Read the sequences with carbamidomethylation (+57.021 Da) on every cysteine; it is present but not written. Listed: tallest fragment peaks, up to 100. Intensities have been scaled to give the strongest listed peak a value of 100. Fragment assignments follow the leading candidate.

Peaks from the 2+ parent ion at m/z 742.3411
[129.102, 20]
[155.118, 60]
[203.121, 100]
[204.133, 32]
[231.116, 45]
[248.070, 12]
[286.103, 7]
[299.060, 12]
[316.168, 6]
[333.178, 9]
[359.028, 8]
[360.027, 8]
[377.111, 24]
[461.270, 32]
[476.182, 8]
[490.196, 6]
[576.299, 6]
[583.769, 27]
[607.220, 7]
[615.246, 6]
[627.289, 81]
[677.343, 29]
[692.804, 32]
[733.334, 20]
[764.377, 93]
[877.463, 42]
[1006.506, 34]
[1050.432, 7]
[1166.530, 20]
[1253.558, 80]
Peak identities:
- a_2, 203.121
- y_7, 764.377
- y_11 2+, 627.289
- y_11, 1253.558
- b_2, 231.116
- y_8, 877.463
- y_9, 1006.506
- y_12 2+, 692.804
- y_4, 461.270
- y_2, 204.133
- y_6, 677.343
- y_10 2+, 583.769
- int(SCE), 377.111
- p-H2O 2+, 733.334
- y_10, 1166.530
- y_1-H2O, 129.102
- int(SC), 248.070
- y_3, 333.178
- b_5, 607.220
- int(SCEI), 490.196
- y_5, 576.299
Top hit: VMSCEISTDKEGK
P(correct): 99%
Could also be: none close
Mods: only the fixed ones
Chemical formula: C59H102N16O24S2
Calculated monoisotopic mass: 1482.6694 Da
Cleavages seen: 11 of 12
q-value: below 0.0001
Protein match: RRM domain-containing protein (NEZAVI_LOCUS15088, A0A9P0MU83)
Location: 230-242
Measured neutral mass: 1482.668 Da

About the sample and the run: Taxonomy: Nezara viridula. Conditions of this sample: material: salivary glands; sex and stage: mature female; extract: soluble protein extract, trypsin digest. The peptides result from digestion with trypsin. MS used: Q Exactive Plus.